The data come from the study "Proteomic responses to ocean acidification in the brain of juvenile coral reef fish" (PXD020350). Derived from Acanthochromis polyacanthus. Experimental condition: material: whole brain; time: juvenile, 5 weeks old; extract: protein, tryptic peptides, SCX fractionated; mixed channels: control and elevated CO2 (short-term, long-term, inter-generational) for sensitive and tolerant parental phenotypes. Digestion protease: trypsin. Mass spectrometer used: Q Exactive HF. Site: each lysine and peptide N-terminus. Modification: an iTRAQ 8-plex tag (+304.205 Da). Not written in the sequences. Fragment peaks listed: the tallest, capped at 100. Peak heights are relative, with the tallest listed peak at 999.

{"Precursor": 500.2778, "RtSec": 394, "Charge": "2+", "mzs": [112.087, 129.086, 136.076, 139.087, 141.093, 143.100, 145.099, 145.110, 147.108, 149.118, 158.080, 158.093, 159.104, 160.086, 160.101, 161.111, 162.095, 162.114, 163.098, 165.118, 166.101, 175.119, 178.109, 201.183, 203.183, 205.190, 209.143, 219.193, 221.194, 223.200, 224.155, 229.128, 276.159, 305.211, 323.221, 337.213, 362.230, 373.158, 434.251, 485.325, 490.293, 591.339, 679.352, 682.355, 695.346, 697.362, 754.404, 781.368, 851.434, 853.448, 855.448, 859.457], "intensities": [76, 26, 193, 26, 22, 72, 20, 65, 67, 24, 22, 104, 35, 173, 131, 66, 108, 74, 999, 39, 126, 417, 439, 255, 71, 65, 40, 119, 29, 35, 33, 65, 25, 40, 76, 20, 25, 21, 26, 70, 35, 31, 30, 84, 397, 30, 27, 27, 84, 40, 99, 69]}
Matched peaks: y1 (175.119); immonium Y (136.076); y1-NH3 (158.093); immonium R-NH3 (112.087); y2-NH3 (229.128); intact tag (305.211); b3 (490.293); b4 (591.339); b5 (754.404); b1 (362.230)
Proposed peptides:
- GGATYAR (prob. 98%)
Modified residues: only the fixed ones
Molecular formula: C36[13C]7H70N13[15N]O13
Precursor mass error: -4.1 ppm
Bonds covered: 5 of 6
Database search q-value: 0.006
Observed mass: 998.541 Da